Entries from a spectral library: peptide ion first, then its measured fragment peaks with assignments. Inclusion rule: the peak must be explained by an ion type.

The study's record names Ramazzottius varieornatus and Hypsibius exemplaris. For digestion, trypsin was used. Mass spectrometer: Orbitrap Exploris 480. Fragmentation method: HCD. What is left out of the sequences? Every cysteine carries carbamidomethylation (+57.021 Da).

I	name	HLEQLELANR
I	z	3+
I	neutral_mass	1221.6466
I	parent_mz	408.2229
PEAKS
157.134,100 [internal-LA-CO];
175.119,33 [y1+];
185.128,30 [internal-LA];
186.087,9 [internal-AN];
223.156,22 [a2+];
251.150,46 [b2+];
272.134,8 [y2-NH3+];
289.163,9 [y2+];
343.172,11 [y3-NH3+];
360.199,59 [y3+];
362.183,17 [b3-H2O+];
380.192,16 [b3+];
473.284,90 [y4+];
480.257,10 [a4+];
508.252,72 [b4+];
584.314,24 [y5-H2O+];
602.330,36 [y5+];
604.308,8 [b5-NH3+];
621.337,20 [b5+];
750.379,13 [b6+]
Chance of being right: 0.99